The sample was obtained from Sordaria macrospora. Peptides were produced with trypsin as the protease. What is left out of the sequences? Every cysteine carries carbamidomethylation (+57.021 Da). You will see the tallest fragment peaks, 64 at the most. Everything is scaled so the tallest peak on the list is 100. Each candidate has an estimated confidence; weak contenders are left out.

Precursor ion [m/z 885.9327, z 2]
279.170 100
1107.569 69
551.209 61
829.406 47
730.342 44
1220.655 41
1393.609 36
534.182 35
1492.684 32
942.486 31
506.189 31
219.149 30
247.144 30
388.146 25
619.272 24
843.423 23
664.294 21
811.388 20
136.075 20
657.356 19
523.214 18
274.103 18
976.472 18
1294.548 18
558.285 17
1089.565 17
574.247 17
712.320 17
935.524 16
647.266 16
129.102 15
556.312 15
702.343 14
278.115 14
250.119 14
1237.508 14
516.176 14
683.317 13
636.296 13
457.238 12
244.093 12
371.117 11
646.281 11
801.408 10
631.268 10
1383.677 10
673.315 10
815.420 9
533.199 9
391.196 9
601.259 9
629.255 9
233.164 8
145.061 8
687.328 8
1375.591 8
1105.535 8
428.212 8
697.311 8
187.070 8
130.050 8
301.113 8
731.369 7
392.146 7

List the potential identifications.
SGENYIGDTKGDGVVFL [99%]

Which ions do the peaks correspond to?
y2 (279.170), y9 (935.524), y11 (1107.569), y12 (1220.655), b2 (145.061), b3 (274.103), b4 (388.146), b5 (551.209), b6 (664.294), b12^2+ (619.272), b13 (1294.548), b14 (1393.609), b14^2+ (697.311), b15 (1492.684), y11-H2O (1089.565), b4-NH3 (371.117), b5-H2O (533.199), b5-NH3 (534.182), b6-H2O (646.281), b6-NH3 (647.266), b16-H2O^2+ (811.388), a5 (523.214), a6 (636.296), internal-GE (187.070), internal-VF-CO (219.149), internal-EN (244.093), internal-VF (247.144), internal-NY-CO (250.119), internal-NY (278.115), internal-GEN (301.113), internal-NYI (391.196), imm Y (136.075)

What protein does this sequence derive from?
Uncharacterized protein (SMACR_05066, A0A8S8ZZA4), residues 63 to 79.

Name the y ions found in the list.
y2, y9, y11 and y12.